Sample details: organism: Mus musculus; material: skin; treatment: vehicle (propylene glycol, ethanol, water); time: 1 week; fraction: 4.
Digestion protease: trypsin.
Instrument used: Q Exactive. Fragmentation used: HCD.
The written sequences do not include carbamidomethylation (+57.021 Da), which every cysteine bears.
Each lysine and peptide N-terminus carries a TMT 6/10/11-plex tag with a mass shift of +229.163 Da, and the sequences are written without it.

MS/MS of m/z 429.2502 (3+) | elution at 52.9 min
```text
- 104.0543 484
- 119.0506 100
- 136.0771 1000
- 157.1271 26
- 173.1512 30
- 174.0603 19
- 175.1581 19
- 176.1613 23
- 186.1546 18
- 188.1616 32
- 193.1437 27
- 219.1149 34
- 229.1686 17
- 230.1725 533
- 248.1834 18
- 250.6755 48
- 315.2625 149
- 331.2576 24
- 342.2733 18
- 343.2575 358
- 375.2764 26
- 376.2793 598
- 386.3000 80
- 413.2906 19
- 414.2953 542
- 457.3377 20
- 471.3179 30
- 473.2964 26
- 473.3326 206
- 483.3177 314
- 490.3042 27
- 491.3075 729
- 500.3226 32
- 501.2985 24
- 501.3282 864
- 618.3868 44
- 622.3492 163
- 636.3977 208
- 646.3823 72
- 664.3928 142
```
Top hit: LASYMDK
Conf.: confident, 99%
Theoretical neutral mass: 1284.7154 Da
Mass error: +10.4 ppm
Bond coverage: 6 of 6
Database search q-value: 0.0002
Observed mass: 1284.729 Da
Stretches of unproven order: none
Interpreted peaks: 136.0771 [immonium Y], 501.3282 [b3], 491.3075 [y2], 376.2793 [y1], 414.2953 [b2], 230.1725 [cleaved tag], 104.0543 [immonium M], 343.2575 [b1], 483.3177 [b3-H2O], 636.3977 [a4], 473.3326 [a3], 622.3492 [y3], 315.2625 [a1], 664.3928 [b4], 386.3000 [a2], 646.3823 [b4-H2O], 473.2964 [y2-H2O]